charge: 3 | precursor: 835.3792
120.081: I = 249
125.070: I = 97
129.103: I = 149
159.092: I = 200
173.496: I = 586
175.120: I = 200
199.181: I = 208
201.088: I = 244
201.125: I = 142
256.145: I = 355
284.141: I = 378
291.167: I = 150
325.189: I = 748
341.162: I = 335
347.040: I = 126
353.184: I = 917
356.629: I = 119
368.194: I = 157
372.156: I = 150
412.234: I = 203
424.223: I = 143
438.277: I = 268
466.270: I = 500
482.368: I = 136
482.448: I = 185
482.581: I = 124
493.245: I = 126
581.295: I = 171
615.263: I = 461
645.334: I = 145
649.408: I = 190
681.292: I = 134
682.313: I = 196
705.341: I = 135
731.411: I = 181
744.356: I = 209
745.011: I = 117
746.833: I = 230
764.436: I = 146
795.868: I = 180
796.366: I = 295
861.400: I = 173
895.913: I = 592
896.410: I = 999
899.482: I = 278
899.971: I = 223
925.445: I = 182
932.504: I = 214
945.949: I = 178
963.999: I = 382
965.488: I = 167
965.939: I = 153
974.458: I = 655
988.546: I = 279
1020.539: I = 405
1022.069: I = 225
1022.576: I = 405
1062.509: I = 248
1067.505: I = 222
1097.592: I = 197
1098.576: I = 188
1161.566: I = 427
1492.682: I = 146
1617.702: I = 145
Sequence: [-17.0265]-QYPWGVAEVENGEHC[+58.0055]DFTILR - probable
PTMs: cyclisation to pyroglutamate on the N-terminus and carboxymethylation on C15
Theoretical neutral mass: 2503.1114 Da
Matched intensity: 26%
What each peak is: y(1) = 175.120, y(5) = 649.408, y(6) = 764.436, y(7) = 925.445, y(8) = 1062.509, y(13)(2+) = 795.868, y(15)(2+) = 895.913, b(3) = 372.156, b(5) = 615.263, b(8)-18 = 896.410, int(PWG) = 341.162, imm. F = 120.081, imm. W = 159.092, y(13)(2+) 13C = 796.366

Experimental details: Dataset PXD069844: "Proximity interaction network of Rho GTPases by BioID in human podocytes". Material from Homo sapiens was analysed. BioID proximity labelling in immortalized human podocytes with BirA-tagged RhoA, Rac1 and Cdc42 baits. Baits cover wild-type, nucleotide-free and constitutively active forms to map interactors of each nucleotide state. Experimental condition: material: immortalized podocytes, streptavidin pulldown; treatment: BioID bait Rac1; genotype: wild type. Cleaved with trypsin. The spectra were recorded on Orbitrap Fusion.